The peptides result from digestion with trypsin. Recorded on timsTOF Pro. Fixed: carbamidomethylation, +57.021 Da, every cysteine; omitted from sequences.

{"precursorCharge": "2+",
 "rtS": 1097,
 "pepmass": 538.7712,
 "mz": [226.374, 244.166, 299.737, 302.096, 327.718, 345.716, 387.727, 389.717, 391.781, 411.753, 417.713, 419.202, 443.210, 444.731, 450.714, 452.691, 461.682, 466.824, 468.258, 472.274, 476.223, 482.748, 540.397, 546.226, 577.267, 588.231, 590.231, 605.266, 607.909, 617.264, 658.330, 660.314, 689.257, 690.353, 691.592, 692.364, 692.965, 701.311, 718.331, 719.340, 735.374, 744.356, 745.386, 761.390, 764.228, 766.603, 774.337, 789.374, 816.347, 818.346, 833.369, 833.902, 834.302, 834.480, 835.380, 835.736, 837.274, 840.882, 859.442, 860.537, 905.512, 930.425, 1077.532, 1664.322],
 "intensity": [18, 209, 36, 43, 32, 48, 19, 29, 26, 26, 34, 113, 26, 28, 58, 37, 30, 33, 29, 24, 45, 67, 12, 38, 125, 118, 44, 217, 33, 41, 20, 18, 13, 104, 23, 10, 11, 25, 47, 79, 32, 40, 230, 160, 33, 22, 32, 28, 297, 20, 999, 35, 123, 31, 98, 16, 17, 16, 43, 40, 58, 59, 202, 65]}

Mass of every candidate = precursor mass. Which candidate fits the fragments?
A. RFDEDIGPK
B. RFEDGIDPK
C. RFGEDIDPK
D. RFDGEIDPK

The answer is D.

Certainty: 99%
Identified fragments: 244.17: y2 | 302.10: int. DGE | 419.20: b3 | 472.27: y4 | 476.22: b4 | 577.27: a5 | 588.23: b5-NH3 | 605.27: b5 | 658.33: y6 | 816.35: b7-NH3 | 833.37: b7 | 930.43: b8